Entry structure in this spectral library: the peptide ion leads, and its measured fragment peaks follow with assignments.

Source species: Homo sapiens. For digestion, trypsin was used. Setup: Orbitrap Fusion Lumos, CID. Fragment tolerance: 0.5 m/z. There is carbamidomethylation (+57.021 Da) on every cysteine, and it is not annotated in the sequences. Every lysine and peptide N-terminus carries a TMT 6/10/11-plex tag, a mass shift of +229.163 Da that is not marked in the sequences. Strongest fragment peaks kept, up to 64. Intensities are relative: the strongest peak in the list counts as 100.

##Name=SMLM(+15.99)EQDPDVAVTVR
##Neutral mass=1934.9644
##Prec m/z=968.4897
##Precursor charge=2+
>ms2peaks
{936.6, 100}
{856.6, 42} y8
{1080.6, 28} b7
{1016.6, 16}
{644.5, 13} y6
{1292.7, 6} b9
{1228.7, 6} y11
{857.4, 5} y8+i
{927.7, 4}
{901.5, 3}
{561.4, 3} b3
{944.3, 3}
{959.6, 2} parent-H2O^2
{773.4, 2}
{950.6, 2}
{1099.6, 2} y10
{1311.8, 2}
{1081.6, 2}
{1391.8, 2}
{947.2, 2}
{907.6, 1}
{937.9, 1}
{775.0, 1}
{545.5, 1} y5
{1079.4, 1}
{837.6, 1}
{916.6, 1}
{1762.0, 1} b14
{1619.8, 1}
{448.2, 1}
{832.4, 1}
{1062.5, 1}
END
Certainty: very high

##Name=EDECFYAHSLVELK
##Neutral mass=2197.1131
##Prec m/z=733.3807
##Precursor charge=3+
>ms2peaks
{675.9, 100} b9-H2O^2
{717.4, 99} y4
{684.9, 88} b9^2
{618.5, 87} y3
{724.5, 77}
{791.0, 77} b11^2
{560.5, 76}
{855.6, 74} b12^2
{1144.6, 71} b7
{917.7, 64} y6
{641.4, 53} b8^2
{718.4, 50}
{376.3, 49} y1
{830.7, 47} y5
{489.4, 44} y2
{912.1, 39} b13^2
{1073.6, 37} b6
{715.6, 33}
{727.4, 29} parent-H2O^3
{627.4, 29}
{888.6, 26}
{518.8, 25}
{721.6, 24}
{1062.5, 24}
{701.5, 23}
{960.7, 23}
{719.4, 22}
{527.9, 21} y7^2
{706.6, 20}
{404.2, 20}
{906.6, 20}
{760.5, 20}
{597.1, 19}
{1163.5, 19}
{807.5, 19}
{741.4, 18} b10^2
{702.7, 18}
{653.7, 17}
{1216.5, 17}
{910.5, 17} b5
{713.8, 17}
{1145.6, 17} b7+i
{670.8, 17}
{709.0, 17}
{620.4, 17}
{506.4, 16}
{393.3, 15}
{615.5, 15}
{781.9, 15} b11-H2O^2
{600.5, 15} y3-H2O
{703.6, 14}
{626.4, 14}
{598.3, 14}
{474.3, 14} b2
{720.6, 14}
{671.5, 13}
{952.6, 13}
{570.3, 13}
{405.2, 13}
{1061.5, 13}
{713.1, 12}
{850.5, 12}
{659.5, 12}
{884.0, 12}
END
Certainty: very high

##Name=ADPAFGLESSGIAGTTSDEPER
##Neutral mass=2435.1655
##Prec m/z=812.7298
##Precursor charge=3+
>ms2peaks
{991.5, 100} y9
{688.0, 100} b12^2
{723.5, 92} b13^2
{401.3, 78} y3
{800.8, 76}
{844.1, 75} b16-H2O^2
{622.3, 69} b11-H2O^2
{1018.6, 58} b19^2
{732.4, 57} y6
{887.6, 48} b17-H2O^2
{1030.6, 41} b8
{1062.6, 39} y10
{1009.6, 35} b19-H2O^2
{973.5, 34} y9-H2O
{530.3, 34} y4
{645.3, 33} y5
{901.6, 30} b7
{833.5, 29} y7
{731.5, 25} b5
{1374.8, 25} b12
{584.5, 25} b4
{1044.5, 22} y10-H2O
{934.5, 19} y8
{751.9, 19} b14^2
{559.5, 18} b9^2
{1445.8, 18} b13
{515.9, 17} b8^2
{802.4, 16} b15^2
{791.5, 16}
{631.4, 16} b11^2
{416.3, 15} b2
{788.5, 15} b6
{794.8, 14}
{992.5, 14} y9+i
{793.4, 14}
{792.2, 14}
{1204.7, 13} b10
{1261.7, 13} b11
{945.1, 13} b18-H2O^2
{715.4, 12} y6-NH3
{545.3, 11}
{662.3, 11}
{734.5, 11}
{954.1, 11}
{1006.6, 10}
{835.0, 9}
{714.4, 9} y6-H2O or b13-H2O^2
{593.9, 9}
{888.5, 9}
{891.6, 8}
{803.6, 8}
{1117.6, 8} b9
{451.3, 8} b7^2
{1000.5, 8}
{736.5, 7}
{735.5, 6}
{1135.6, 6}
{853.0, 6} b16^2
{790.7, 6}
{660.5, 6} y13^2
{674.0, 6}
{889.6, 6}
{878.7, 6}
{780.8, 6}
END
Certainty: very high